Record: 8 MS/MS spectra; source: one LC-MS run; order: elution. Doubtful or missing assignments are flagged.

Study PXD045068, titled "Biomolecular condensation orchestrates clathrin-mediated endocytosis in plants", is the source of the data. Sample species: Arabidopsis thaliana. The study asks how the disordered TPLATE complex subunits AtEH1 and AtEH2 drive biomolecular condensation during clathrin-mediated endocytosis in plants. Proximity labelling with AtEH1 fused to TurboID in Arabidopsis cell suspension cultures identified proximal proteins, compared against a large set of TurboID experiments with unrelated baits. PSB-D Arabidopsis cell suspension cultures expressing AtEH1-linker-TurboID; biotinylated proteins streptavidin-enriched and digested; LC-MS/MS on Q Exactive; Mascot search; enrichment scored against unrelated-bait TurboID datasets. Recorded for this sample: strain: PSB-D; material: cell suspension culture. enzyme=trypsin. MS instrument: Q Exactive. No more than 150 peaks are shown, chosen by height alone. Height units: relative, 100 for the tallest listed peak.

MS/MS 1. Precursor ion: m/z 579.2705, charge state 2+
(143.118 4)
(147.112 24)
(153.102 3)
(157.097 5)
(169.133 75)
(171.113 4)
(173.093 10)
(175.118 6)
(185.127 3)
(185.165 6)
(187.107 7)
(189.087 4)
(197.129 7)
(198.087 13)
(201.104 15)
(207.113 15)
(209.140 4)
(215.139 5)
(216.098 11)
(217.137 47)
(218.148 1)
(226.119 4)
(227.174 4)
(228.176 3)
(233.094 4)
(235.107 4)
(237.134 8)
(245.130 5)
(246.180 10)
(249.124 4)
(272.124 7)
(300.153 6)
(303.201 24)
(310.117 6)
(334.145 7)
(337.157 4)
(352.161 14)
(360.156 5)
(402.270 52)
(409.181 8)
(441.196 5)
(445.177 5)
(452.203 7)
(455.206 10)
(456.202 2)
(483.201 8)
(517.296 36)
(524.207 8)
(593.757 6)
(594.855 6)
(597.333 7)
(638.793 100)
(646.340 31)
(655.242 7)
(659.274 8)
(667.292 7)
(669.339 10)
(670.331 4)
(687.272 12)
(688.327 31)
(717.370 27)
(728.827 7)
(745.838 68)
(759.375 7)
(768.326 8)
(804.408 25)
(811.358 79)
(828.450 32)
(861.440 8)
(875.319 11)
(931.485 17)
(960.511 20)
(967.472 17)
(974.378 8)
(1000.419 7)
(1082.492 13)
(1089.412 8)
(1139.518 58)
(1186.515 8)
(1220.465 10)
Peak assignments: no ion series assigned
Peptide call: not identified
Observed mass: 1156.526 Da
Several fragments fit a peptide of similar m/z: LMDVHGDYSAEDVGVK, 3+, precursor 578.94. Ions: y1+ at 147.112, b2+ at 245.130, y2+ at 246.180, y3+ at 303.201, b3+ at 360.156, y4+ at 402.270, y5+ at 517.296, y6+ at 646.340, y8+ at 804.408, y9+ at 967.472, y11+ at 1139.518

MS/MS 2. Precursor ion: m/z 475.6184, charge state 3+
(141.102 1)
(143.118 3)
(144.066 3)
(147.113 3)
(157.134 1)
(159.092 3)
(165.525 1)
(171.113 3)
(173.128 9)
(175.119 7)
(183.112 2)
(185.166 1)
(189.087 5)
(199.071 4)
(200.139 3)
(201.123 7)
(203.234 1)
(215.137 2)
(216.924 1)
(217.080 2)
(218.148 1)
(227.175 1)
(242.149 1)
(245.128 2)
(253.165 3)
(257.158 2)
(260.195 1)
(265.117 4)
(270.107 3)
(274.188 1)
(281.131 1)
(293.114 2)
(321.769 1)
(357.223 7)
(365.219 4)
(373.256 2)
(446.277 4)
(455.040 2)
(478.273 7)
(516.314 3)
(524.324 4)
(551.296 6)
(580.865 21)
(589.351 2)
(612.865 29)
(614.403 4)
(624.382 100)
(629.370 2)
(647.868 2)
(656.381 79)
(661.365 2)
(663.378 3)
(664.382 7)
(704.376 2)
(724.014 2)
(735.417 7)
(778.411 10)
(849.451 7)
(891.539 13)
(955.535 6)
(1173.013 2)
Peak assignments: y11-CH4SO++ at 624.382, y11++ at 656.381, y10++ at 612.865, y10-CH4SO++ at 580.865, y8-CH4SO+ at 891.539, a2+ at 173.128, y8++ at 478.273, int SLR at 357.223, b2+ at 201.123, y1+ at 175.119, y8+ at 955.535, y5+ at 614.403, y8-CH4SO++ at 446.277, y11-NH3++ at 647.868, y3+ at 373.256, b2-H2O+ at 183.112, y2-NH3+ at 257.158, y2+ at 274.188
Peptide call: ISLRPPM(ox)LQVVR 99%
Chemical formula: C63H113N19O16S
Precursor mass error: +0.0 ppm
Cleavages seen: 7 of 11
Observed mass: 1423.833 Da

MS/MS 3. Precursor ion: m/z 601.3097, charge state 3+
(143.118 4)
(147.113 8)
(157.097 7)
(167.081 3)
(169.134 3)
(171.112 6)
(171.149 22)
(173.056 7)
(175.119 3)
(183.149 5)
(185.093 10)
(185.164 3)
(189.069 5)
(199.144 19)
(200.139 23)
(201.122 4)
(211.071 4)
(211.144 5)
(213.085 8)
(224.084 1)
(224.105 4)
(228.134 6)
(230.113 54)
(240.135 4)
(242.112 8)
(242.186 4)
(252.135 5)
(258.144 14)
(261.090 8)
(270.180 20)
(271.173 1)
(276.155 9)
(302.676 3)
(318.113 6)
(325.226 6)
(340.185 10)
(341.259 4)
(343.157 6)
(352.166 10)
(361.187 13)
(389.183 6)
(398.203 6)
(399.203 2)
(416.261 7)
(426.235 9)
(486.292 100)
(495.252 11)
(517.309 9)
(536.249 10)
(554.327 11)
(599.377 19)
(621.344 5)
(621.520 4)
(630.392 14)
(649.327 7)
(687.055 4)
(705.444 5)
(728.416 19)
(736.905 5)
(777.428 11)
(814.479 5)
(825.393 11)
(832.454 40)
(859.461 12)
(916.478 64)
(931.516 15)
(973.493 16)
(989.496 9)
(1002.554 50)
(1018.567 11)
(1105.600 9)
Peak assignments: no ion series assigned
Peptide call: no reliable match
Observed mass: 1800.907 Da
Several fragments fit a peptide of similar m/z: GDLGMEIPIEK, 2+, precursor 601.31. Ions: y1+ at 147.113, b2+ at 173.056, y2+ at 276.155, y4+ at 486.292, y5+ at 599.377, y6+ at 728.416, y7+ at 859.461, y8+ at 916.478

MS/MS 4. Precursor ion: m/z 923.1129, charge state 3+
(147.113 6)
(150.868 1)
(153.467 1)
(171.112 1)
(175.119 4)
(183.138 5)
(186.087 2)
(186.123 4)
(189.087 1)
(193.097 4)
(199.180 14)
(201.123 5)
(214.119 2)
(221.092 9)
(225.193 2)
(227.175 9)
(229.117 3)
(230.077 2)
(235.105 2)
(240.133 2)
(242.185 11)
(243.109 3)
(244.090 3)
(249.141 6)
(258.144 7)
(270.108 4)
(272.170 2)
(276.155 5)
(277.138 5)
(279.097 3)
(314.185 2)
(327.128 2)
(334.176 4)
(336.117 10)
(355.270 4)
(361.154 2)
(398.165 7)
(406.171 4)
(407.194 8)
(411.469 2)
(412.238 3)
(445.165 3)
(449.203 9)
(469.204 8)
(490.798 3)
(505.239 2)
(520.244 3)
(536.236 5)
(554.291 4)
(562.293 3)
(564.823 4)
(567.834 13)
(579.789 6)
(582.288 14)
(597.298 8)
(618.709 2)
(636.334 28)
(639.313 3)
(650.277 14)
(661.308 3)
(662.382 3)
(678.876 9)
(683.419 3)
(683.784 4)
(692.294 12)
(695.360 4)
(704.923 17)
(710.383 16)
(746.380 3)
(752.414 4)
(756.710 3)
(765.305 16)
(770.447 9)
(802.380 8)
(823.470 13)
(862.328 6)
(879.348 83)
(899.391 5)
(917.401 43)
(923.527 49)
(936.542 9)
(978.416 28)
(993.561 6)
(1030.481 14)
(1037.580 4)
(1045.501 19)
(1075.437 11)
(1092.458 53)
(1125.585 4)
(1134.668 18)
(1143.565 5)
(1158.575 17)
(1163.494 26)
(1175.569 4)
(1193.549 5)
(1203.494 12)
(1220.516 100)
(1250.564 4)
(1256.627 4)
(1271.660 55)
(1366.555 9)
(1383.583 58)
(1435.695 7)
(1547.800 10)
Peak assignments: no ion series assigned
Peptide call: unassigned
Observed mass: 2766.317 Da

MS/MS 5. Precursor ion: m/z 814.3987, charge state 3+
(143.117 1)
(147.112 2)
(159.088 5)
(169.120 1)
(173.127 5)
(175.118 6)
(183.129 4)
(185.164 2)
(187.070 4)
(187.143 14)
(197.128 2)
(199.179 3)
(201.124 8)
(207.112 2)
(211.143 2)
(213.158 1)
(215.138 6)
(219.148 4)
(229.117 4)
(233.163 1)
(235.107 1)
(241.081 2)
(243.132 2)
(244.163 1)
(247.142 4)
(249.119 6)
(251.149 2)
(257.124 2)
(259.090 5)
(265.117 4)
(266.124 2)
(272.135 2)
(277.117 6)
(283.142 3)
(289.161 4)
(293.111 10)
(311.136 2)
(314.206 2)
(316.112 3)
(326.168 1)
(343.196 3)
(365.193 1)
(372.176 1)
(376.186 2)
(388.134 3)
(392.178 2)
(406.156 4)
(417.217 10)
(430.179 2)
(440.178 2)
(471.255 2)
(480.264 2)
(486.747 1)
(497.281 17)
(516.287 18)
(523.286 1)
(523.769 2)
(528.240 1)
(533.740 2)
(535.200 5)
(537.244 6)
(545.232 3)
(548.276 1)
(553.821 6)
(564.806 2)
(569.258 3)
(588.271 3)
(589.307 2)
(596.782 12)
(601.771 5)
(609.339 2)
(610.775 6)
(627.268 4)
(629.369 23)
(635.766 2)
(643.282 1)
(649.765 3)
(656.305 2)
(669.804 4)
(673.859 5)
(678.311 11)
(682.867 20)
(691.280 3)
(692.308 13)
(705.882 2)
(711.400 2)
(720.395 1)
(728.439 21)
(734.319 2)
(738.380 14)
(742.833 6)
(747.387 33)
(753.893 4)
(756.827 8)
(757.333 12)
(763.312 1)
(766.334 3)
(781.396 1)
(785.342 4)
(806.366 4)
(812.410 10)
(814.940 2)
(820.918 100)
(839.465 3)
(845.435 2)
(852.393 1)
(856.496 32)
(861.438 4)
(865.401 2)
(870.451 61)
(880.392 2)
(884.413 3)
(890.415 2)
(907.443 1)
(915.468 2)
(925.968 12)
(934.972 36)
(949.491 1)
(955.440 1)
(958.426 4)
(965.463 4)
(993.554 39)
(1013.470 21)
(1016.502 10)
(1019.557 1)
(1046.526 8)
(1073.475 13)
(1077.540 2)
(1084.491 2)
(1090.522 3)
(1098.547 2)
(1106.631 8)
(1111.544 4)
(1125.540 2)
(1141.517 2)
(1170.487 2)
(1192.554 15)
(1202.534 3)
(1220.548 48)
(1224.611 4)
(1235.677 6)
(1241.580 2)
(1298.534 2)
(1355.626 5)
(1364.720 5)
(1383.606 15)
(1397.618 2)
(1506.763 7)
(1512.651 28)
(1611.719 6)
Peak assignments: no ion series assigned
Peptide call: no confident match
Observed mass: 2440.174 Da

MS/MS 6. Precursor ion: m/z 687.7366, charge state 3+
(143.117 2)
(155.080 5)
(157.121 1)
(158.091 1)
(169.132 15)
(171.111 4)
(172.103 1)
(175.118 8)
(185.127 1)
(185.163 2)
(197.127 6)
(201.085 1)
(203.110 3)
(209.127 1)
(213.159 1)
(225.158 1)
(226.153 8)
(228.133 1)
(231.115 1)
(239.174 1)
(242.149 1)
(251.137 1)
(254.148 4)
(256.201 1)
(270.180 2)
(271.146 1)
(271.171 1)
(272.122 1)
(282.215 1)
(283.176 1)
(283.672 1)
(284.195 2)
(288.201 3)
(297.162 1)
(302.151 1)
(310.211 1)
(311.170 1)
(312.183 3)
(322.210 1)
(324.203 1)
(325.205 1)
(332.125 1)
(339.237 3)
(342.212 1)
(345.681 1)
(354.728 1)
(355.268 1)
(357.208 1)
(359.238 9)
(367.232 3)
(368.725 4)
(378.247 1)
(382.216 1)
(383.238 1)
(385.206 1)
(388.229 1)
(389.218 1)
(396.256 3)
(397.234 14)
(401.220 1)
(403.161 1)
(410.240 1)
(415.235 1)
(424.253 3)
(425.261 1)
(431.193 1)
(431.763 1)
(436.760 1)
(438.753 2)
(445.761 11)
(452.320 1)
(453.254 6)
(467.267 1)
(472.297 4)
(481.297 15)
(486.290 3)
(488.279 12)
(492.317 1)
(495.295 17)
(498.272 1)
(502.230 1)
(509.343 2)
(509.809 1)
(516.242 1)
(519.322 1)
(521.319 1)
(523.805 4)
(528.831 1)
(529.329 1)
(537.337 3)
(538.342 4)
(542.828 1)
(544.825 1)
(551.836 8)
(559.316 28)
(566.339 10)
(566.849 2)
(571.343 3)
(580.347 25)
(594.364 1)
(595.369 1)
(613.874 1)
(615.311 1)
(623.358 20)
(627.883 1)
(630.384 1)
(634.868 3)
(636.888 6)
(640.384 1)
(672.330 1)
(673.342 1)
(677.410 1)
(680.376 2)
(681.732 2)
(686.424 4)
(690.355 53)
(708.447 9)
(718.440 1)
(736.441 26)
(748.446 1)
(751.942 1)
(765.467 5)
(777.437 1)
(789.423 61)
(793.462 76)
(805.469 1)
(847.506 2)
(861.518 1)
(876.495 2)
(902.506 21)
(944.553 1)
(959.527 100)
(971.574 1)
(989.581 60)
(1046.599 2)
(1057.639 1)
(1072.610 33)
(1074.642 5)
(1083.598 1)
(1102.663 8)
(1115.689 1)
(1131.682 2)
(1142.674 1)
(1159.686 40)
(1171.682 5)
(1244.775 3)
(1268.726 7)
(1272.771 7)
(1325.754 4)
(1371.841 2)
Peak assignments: no ion series assigned
Peptide call: no reliable match
Observed mass: 2060.188 Da

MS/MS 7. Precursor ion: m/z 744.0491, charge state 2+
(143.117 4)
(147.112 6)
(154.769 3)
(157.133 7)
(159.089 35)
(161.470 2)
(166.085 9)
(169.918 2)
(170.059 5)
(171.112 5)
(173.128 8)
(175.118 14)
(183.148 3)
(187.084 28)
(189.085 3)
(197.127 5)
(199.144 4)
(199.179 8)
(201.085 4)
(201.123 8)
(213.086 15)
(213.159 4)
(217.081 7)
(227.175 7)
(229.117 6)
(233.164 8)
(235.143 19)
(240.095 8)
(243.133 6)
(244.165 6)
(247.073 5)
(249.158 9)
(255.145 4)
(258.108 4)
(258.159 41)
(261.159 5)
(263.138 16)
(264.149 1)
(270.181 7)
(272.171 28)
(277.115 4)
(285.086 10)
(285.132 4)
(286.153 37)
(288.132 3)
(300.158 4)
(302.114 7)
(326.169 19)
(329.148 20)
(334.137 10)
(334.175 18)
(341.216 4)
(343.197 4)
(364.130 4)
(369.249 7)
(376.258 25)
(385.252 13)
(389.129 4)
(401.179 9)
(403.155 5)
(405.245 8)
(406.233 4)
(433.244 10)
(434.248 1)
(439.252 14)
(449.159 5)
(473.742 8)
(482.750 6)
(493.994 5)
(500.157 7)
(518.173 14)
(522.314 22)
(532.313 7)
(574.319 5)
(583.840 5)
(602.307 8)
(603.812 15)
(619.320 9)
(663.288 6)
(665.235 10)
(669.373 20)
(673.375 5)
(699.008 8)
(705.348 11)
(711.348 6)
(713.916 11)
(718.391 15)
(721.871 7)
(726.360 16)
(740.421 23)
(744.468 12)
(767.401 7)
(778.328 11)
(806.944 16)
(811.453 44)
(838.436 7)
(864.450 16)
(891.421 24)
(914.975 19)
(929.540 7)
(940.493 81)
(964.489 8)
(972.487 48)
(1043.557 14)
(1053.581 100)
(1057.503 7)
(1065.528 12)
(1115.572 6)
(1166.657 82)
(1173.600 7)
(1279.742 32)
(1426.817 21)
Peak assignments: no ion series assigned
Peptide call: unassigned
Observed mass: 1486.084 Da
Several fragments fit a peptide of similar m/z: VWDTDGEFLLIEAAFHLPR, 3+, precursor 743.71. Ions: y1+ at 175.118, y2+ at 272.171, b2+ at 286.153, b3+ at 401.179, y4+ at 522.314, y6+ at 740.421, y7+ at 811.453, y9+ at 1053.581, y12+ at 1426.817

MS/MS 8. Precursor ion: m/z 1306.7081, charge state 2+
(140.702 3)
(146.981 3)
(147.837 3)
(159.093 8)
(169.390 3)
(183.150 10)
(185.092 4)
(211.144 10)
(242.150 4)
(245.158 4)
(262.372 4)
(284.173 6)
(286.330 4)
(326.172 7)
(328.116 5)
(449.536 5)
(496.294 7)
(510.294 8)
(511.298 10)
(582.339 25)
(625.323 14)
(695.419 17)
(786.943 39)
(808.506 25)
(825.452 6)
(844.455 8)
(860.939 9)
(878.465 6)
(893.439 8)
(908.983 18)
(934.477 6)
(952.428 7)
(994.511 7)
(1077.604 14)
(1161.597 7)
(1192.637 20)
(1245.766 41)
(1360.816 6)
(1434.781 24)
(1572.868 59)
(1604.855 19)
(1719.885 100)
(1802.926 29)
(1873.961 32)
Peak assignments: no ion series assigned
Peptide call: unknown
Observed mass: 2611.402 Da
Several fragments fit a peptide of similar m/z: LIWTIAEHIDLEGLDPLLADDPDDPLNIIIANIHK, 3+, precursor 1306.03. Ions: y2+ at 284.173, y4+ at 511.298, y5+ at 582.339, y6+ at 695.419, y7+ at 808.506, b9+ at 1077.604, b10+ at 1192.637, y11+ at 1245.766, y14+ at 1572.868, b15+ at 1719.885, y16+ at 1802.926, y17+ at 1873.961